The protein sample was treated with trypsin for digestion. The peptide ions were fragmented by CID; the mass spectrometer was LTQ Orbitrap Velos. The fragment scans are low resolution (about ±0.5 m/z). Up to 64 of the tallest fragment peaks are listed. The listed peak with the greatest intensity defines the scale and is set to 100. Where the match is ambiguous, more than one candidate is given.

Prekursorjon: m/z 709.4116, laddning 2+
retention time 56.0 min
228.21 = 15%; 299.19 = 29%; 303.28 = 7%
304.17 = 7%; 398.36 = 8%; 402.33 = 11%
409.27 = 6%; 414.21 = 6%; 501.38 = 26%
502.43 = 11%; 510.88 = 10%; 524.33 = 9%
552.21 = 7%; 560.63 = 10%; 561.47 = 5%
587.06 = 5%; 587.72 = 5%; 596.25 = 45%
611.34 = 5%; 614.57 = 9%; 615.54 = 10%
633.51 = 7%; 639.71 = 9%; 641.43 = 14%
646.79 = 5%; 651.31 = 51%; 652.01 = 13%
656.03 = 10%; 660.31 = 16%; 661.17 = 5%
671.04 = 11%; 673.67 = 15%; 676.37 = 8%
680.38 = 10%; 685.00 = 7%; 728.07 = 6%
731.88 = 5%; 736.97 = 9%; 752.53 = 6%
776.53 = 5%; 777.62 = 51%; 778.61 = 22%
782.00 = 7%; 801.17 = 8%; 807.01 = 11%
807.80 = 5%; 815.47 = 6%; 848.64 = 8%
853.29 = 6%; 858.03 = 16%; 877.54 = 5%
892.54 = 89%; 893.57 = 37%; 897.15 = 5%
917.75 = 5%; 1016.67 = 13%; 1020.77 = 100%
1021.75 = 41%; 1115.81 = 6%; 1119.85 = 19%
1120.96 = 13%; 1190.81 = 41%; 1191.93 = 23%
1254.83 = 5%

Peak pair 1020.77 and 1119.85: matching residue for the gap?
The peaks are 99.08 apart, matching valine (V) with residue mass 99.07.

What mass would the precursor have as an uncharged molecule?
Computed: 1416.809 Da. Method: (m/z − 1.00728) × 2.

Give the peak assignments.
228.21 -> b2+ | 299.19 -> b3+ | 303.28 -> y2+ | 398.36 -> b4+ | 402.33 -> y3+ | 501.38 -> y4+ | 502.43 -> y4+ isotope | 510.88 -> y8++ | 560.63 -> y9++ | 596.25 -> y10++ | 614.57 -> y5+ | 641.43 -> b6+ | 776.53 -> a7+ | 777.62 -> y6+ | 778.61 -> y6+ isotope | 892.54 -> y7+ | 893.57 -> y7+ isotope | 1016.67 -> b9+ | 1020.77 -> y8+ | 1021.75 -> y8+ isotope | 1115.81 -> b10+ | 1119.85 -> y9+ | 1120.96 -> y9+ isotope | 1190.81 -> y10+ | 1191.93 -> y10+ isotope

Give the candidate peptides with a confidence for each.
VQAVKDYIVVQR, 99%

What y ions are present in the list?
y2, y3, y4, y5, y6, y7, y8, y9 and y10.

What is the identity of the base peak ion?
The ion y8+ accounts for m/z 1020.77: the last 8 residues (KDYIVVQR), charge 1+.

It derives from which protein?
PRC-barrel domain-containing protein (FQA18_03100, A0A558GE89), residues 70 to 81.